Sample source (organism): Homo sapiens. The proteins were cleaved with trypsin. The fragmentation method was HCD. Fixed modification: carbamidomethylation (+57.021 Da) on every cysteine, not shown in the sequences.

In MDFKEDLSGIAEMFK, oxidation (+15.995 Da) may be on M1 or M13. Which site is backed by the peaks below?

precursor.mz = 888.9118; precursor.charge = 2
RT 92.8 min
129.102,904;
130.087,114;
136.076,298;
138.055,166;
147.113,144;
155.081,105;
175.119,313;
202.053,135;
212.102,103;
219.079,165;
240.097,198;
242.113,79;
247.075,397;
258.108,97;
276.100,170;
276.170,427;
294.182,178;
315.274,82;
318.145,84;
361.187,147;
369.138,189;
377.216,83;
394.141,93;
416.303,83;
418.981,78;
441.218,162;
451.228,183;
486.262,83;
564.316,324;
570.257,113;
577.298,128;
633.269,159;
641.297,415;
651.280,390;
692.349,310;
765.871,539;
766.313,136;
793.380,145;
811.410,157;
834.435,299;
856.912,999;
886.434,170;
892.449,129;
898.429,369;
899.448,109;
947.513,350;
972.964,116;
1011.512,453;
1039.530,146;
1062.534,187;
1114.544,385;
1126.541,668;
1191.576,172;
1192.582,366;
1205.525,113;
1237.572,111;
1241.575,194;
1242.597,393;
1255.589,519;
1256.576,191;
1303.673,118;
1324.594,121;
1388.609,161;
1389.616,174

y13++ at 765.871, y10 at 1126.541 and y11 at 1255.589: consistent with M13, not with M1. The answer is M13, corresponding to MDFKEDLSGIAEM(+15.99)FK.

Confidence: confident, 99%
Labelled peaks: 129.102: y1-H2O, 130.087: y1-NH3, 147.113: y1, 219.079: a2, 247.075: b2, 276.170: y2-H2O, 294.182: y2, 377.216: y3-CH4SO, 394.141: b3, 441.218: y3, 570.257: y4, 577.298: y5-CH4SO, 633.269: b5-H2O, 641.297: y5, 651.280: b5, 692.349: y12++, 765.871: y13++, 766.313: b6, 793.380: y7-H2O, 811.410: y7, 834.435: y8-CH4SO, 856.912: precursor-CH4SO++, 898.429: y8, 947.513: y9-CH4SO, 1011.512: y9, 1126.541: y10, 1237.572: y11-H2O, 1255.589: y11